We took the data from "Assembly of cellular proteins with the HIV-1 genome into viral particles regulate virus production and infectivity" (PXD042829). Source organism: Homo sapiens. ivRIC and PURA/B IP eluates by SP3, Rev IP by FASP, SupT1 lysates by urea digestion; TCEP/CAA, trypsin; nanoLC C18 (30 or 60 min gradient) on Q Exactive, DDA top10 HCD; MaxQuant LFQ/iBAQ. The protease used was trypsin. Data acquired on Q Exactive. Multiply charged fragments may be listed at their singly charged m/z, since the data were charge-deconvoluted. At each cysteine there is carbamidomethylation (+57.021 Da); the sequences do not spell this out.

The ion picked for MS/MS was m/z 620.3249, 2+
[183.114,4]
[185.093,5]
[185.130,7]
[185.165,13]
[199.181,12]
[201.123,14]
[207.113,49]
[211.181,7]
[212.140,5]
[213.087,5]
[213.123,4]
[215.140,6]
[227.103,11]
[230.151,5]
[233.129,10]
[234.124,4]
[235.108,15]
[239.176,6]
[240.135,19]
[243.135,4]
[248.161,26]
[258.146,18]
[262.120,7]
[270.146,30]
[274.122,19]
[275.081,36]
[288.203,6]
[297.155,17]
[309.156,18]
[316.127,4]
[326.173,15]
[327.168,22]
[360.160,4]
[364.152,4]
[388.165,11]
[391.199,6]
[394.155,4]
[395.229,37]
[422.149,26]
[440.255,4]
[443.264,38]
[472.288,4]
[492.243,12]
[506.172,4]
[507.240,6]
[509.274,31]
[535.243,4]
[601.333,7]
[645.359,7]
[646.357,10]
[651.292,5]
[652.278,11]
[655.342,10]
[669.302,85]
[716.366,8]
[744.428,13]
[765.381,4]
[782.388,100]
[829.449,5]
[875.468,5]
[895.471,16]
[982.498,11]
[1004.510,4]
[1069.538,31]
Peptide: GLSSLLCNFTK (0.99)
PTMs: only the fixed ones | Mass error: +1.9 ppm | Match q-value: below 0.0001 | Organism: Homo sapiens | Measured neutral mass: 1238.635 Da | Order not shown by the fragments: G1-L2, T10-K11
Matched peaks:
183.114  internal LS-H2O
201.123  internal LS
230.151  a3
234.124  internal NF-CO
240.135  b3-H2O
248.161  y2
258.146  b3
262.120  internal NF
274.122  internal LC
275.081  internal CN
327.168  b4-H2O
388.165  internal LCN
395.229  y3
422.149  internal CNF
440.255  b5-H2O
492.243  y4-NH3
509.274  y4
651.292  y5-H2O
652.278  y5-NH3
669.302  y5
782.388  y6
895.471  y7
982.498  y8
1069.538  y9